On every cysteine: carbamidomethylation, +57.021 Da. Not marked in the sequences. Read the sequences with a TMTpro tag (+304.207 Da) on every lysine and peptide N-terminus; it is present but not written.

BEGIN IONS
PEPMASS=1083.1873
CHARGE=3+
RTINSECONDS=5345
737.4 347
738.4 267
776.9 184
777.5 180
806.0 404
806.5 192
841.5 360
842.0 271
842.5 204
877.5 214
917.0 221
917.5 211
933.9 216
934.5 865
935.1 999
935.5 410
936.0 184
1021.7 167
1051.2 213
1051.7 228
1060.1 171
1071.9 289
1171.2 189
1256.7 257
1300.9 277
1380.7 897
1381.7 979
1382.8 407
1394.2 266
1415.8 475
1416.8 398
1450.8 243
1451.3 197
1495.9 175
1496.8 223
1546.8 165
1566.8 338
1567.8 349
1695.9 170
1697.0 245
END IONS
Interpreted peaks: 737.4 is y6 | 1021.7 is y9 +NGI | 1380.7 is y13 | 1495.9 is y14 +D | 1566.8 is y15 +A | 1695.9 is y16 +E | 917.0 is y17(2+) +H | 1300.9 is b10 | 1415.8 is b11 +D | 776.9 is b12(2+) +H | 841.5 is b13(2+) +E | 934.5 is b15(2+) +AD | 1171.2 is b20(2+) | 1416.8 is b11 isotope | 1567.8 is y15 isotope
Best hit: FTSGFNTAAVDHEADGSTNNGIFQISSR - probable, 90%
Mods: only the fixed ones | Chemical formula: C133[13C]7H212N38[15N]2O49 | Monoisotopic mass: 3246.5502 Da | Precursor mass error: -3.1 ppm | Explained intensity: 41% | Bond coverage: 9 of 27 | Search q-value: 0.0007 | Observed mass: 3246.540 Da | Order not shown by the fragments: F1-V10, G16-N19, G21-I22, F23-R28

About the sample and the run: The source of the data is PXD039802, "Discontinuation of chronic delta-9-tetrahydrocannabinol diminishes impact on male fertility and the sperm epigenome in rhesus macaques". The sample was prepared from Macaca mulatta. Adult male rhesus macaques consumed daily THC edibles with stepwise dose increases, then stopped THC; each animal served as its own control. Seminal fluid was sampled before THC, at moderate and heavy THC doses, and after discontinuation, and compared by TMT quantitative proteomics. Recorded for this sample: run type: fraction series; material: seminal fluid; mixed conditions: pre-THC, moderate THC, heavy THC and post-discontinuation samples plus pooled reference. The peptides come from proteins digested with trypsin. The data come from Orbitrap Fusion. Low-resolution MS/MS; allow 0.5 m/z on fragment masses.